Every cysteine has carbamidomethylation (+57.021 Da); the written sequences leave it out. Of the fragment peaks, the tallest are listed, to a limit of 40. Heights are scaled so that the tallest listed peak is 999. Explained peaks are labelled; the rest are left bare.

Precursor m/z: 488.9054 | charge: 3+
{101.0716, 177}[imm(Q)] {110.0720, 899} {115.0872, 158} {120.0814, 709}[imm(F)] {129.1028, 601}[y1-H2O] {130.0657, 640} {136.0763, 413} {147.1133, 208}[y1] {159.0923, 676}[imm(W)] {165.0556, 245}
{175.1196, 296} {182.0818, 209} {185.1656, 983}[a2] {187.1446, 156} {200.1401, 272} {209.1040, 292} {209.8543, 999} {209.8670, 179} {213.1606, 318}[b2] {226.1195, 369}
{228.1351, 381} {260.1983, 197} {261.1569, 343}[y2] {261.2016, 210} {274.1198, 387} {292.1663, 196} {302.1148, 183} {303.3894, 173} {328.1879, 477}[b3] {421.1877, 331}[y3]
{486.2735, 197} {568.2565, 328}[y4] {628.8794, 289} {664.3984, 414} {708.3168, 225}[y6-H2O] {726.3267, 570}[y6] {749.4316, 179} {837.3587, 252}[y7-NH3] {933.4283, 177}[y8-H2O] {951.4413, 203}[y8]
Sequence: VLDWPQGTFCNK [0.99]
Formula: C66H97N17O19S | Calculated monoisotopic mass: 1463.6867 Da | Protein match: Electron transfer flavoprotein subunit beta (Etfb, Q8MR58) | Position in protein: 140-151 | Organism: Drosophila melanogaster | Order taken from the database: V1-L2, P5-Q6, G7-T8

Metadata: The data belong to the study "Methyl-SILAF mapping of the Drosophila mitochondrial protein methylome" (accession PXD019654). The sample derives from Drosophila melanogaster. The enzyme used for digestion was trypsin. Fragment ions were generated by HCD.